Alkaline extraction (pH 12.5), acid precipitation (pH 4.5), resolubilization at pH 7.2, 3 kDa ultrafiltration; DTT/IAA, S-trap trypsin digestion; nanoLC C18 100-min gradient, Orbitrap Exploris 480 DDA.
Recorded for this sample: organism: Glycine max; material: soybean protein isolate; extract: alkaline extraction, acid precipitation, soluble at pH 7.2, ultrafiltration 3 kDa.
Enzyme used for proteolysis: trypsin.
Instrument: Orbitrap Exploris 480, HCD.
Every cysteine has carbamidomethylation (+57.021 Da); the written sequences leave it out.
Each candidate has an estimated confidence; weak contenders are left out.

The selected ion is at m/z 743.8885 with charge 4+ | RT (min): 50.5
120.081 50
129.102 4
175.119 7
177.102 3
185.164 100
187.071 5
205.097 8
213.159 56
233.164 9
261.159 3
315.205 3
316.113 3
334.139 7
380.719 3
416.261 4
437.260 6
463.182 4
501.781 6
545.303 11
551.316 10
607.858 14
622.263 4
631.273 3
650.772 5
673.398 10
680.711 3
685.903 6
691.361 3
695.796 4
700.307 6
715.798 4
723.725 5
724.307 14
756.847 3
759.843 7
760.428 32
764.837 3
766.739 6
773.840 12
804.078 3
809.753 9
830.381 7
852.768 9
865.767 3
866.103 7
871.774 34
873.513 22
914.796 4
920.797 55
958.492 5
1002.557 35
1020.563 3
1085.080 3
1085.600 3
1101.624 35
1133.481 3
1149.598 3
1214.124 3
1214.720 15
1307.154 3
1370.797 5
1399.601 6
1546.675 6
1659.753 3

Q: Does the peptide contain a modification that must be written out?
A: No modifications to list.

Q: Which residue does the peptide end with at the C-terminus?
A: The residue is arginine (R).

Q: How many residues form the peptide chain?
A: The peptide has 25 residues.

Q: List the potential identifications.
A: VLFGEEEEQRQQEGVIVELSKEQIR [near certain, 99%]

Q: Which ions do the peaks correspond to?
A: 185.164: a(2); 213.159: b(2); 920.797: y(23)+++; 120.081: immonium F; 1101.624: y(9); 1002.557: y(8); 871.774: y(22)+++; 760.428: y(6); 873.513: y(7); 607.858: y(10)++; 545.303: y(4); 673.398: y(5); 551.316: y(9)++; 852.768: y(21)+++; 809.753: y(20)+++; 233.164: internal LF-CO; 205.097: internal FG; 334.139: internal FGE; 175.119: y(1); 830.381: b(14)++; 501.781: y(8)++; 437.260: y(7)++; 766.739: y(19)+++; 685.903: y(12)++; 958.492: y(24)+++; 187.071: internal GE; 723.725: y(18)+++; 1370.797: y(12); 416.261: y(3); 463.182: internal FGEE; 1307.154: y(22)++; 1149.598: y(19)++; 261.159: internal LF; 316.113: internal GEE; 680.711: y(17)+++; 1020.563: y(17)++; 1085.080: y(18)++; 177.102: internal FG-CO; 1214.124: y(20)++; 1659.753: b(14); 380.719: y(6)++

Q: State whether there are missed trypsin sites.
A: 2; cleavage was missed after R10 and K21.

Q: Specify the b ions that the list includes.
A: b2 and b14.

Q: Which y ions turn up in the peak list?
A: y1, y3, y4, y5, y6, y7, y8, y9, y10, y12, y17, y18, y19, y20, y21, y22, y23 and y24.

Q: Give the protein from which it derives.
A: Beta-conglycinin beta subunit 1 (CG-4, P25974, Glycine max), residues 195 to 219 (shared; other genes: 5).